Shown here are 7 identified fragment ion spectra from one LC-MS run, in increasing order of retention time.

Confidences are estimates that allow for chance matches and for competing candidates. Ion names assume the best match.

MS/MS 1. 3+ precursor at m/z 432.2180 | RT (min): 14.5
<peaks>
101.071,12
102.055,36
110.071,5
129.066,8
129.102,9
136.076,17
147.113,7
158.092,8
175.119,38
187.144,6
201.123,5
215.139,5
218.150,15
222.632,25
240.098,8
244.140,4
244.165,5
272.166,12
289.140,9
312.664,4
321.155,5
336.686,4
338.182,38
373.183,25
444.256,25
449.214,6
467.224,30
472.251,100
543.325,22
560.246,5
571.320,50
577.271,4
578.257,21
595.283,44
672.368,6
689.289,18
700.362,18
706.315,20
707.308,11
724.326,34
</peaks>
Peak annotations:
175.119 y1 +R
338.182 y2 +Y
467.224 y3 +E
595.283 y4 +Q
724.326 y5 +E
244.140 b2 +SR
373.183 b3 +E
472.251 b4 +V
571.320 b5 +V
700.362 b6 +E
158.092 y1-17
321.155 y2-17
449.214 y3-18
577.271 y4-18
578.257 y4-17
289.140 y4-18^2+
706.315 y5-18
444.256 a4
543.325 a5
672.368 a6
101.071 immonium Q
102.055 immonium E
136.076 immonium Y
Best match: SREVVEQEYR
P(correct): 99%

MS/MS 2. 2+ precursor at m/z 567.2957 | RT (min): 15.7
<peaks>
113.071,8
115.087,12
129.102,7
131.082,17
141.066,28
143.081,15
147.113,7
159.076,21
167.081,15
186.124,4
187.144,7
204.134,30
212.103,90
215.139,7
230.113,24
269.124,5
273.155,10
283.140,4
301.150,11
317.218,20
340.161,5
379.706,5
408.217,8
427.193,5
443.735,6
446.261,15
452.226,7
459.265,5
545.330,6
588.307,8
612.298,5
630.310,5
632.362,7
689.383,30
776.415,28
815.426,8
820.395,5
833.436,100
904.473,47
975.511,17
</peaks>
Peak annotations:
147.113 y1 +K
204.134 y2 +G
317.218 y3 +I
446.261 y4 +E
545.330 y5 +V
632.362 y6 +S
689.383 y7 +G
776.415 y8 +S
833.436 y9 +G
904.473 y10 +A
975.511 y11 +A
159.076 b2 +GT
230.113 b3 +A
301.150 b4 +A
129.102 y1-18
186.124 y2-18
379.706 y8-18^2+
815.426 y9-18
408.217 y9-18^2+
443.735 y10-18^2+
141.066 b2-18
212.103 b3-18
283.140 b4-18
340.161 b5-18
427.193 b6-18
131.082 a2
273.155 a4
115.087 internal AA-28
143.081 internal AA
Best match: GTAAGSGSVEIGK
P(correct): 99%

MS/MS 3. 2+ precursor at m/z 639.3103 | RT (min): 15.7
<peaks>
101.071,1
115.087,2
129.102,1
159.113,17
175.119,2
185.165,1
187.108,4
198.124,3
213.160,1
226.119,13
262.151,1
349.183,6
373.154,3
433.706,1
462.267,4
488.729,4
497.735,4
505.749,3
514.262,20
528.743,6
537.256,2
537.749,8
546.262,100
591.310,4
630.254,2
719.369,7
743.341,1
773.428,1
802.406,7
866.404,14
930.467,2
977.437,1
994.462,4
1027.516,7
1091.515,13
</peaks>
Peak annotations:
175.119 y1 +R
262.151 y2 +S
349.183 y3 +S
462.267 y4 +I
591.310 y5 +E
719.369 y6 +Q
866.404 y7 +M[Oxidation]
433.706 y7^2+
994.462 y8 +Q
497.735 y8^2+
1091.515 y9 +P
546.262 y9^2+
187.108 b2 +SV
802.406 y7-64
930.467 y8-64
977.437 y8-17
488.729 y8-18^2+
1027.516 y9-64
514.262 y9-64^2+
537.256 y9-18^2+
537.749 y9-17^2+
159.113 a2
198.124 internal PQ-28
226.119 internal PQ
373.154 internal PQM[Oxidation]
630.254 internal PQM[Oxidation]QE
743.341 internal PQM[Oxidation]QEI
101.071 immonium Q
Best match: SVPQM[Oxidation]QEISSR
P(correct): 99%

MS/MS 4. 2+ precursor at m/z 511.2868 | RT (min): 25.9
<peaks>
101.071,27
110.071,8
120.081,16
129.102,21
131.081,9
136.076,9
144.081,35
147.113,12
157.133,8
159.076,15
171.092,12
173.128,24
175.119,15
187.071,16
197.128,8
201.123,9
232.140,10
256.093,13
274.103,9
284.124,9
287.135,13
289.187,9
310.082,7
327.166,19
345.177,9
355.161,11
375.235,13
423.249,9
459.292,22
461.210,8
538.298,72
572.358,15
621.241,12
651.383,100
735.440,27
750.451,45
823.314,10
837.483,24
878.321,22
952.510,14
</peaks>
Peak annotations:
147.113 y1 +K
289.187 y3 +AA
459.292 y5 +GL
735.440 y7 +YI
159.076 b2 +TG
287.135 b3 +Q
129.102 y1-18
201.123 y2-17
131.081 a2
101.071 immonium Q
136.076 immonium Y
Best match: TGQYIGLAAK
P(correct): 99%

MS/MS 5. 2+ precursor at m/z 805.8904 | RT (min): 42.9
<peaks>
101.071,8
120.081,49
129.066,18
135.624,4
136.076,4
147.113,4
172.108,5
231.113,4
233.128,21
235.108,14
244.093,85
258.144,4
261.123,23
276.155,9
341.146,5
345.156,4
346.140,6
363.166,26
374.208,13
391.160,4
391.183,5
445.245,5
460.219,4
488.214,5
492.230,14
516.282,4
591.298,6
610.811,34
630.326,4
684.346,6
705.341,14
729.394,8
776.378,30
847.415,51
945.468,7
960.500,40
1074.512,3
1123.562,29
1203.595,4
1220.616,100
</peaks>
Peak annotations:
147.113 y1 +K
276.155 y2 +E
391.183 y3 +D
492.230 y4 +T
591.298 y5 +V
705.341 y6 +N
776.378 y7 +A
847.415 y8 +A
960.500 y9 +L
1123.562 y10 +Y
610.811 y11^2+ +P
684.346 y12^2+ +F
129.066 b2 +GA
244.093 b3 +D
391.160 b4 +F
488.214 b5 +P
258.144 y2-18
1203.595 y11-17
101.071 a2
363.166 a4
460.219 a5
233.128 internal PY-28
261.123 internal PY
374.208 internal PYL
445.245 internal PYLA
516.282 internal PYLAA
630.326 internal PYLAAN
120.081 immonium F
136.076 immonium Y
Best match: GADFPYLAANVTDEK
P(correct): 99%

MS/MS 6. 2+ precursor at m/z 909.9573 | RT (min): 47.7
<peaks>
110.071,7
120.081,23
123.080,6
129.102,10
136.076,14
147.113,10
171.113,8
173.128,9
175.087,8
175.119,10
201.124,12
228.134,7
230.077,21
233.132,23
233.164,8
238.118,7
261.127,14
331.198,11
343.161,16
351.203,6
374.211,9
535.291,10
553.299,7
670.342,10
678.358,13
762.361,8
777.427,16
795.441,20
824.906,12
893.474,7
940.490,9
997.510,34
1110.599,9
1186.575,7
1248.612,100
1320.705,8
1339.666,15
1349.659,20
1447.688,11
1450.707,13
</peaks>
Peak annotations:
175.119 y1 +R
893.474 y7
1248.612 y10 +PEE
1349.659 y11 +T
1450.707 y12 +T
824.906 y14^2+ +PT
171.113 b2 +LG
351.203 b4-18
553.299 b6-18
136.076 immonium Y
Best match: LGPTTTPEEALEYIER
P(correct): 90%

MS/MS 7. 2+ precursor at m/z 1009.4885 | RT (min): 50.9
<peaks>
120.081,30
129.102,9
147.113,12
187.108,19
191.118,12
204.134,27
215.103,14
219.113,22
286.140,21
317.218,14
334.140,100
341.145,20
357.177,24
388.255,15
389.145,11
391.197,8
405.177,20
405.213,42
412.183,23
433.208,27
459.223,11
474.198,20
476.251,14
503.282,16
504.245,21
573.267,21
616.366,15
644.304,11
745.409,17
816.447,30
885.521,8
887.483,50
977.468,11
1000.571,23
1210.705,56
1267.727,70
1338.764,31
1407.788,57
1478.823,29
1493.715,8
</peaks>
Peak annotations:
147.113 y1 +K
317.218 y3 +GI
1493.715 y13
341.145 b4
412.183 b5 +A
129.102 y1-18
120.081 immonium F
Best match: [Gln->pyro-Glu]-QTAGAISYFELSYATDGIK
P(correct): 90%

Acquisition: Digestion: trypsin. Precursors were fragmented using HCD; instrument: Orbitrap Exploris 480.